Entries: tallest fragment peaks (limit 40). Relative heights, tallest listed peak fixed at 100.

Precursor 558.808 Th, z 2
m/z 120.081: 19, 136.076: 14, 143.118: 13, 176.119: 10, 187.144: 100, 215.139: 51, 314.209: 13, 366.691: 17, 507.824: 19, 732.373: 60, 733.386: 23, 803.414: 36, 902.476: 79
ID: TIVAPMLESR
Conf.: 90%
Other contenders: none close
PTMs: none
Elemental formula: C48H85N13O15S
Calculated monoisotopic mass: 1115.6009 Da
Bonds covered: 3 of 9
Source protein: Procollagen galactosyltransferase 2 (COLGALT2, Q8IYK4)
Protein positions: 187-196
Order taken from the database: T1-I2, P5-R10
Fragment ions: 187.144 a2+; 215.139 b2+; 314.209 b3+; 366.691 y6++; 732.373 y6+; 803.414 y7+; 902.476 y8+

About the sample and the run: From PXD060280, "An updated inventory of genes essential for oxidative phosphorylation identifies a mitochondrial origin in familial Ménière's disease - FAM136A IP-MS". Organism(s): Homo sapiens. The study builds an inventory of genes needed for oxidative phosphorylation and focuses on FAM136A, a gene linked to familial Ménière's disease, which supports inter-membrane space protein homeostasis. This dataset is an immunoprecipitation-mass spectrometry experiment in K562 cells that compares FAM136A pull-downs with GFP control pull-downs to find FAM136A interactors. The digest was prepared with trypsin. How were the spectra acquired? On Orbitrap Exploris 480, using HCD.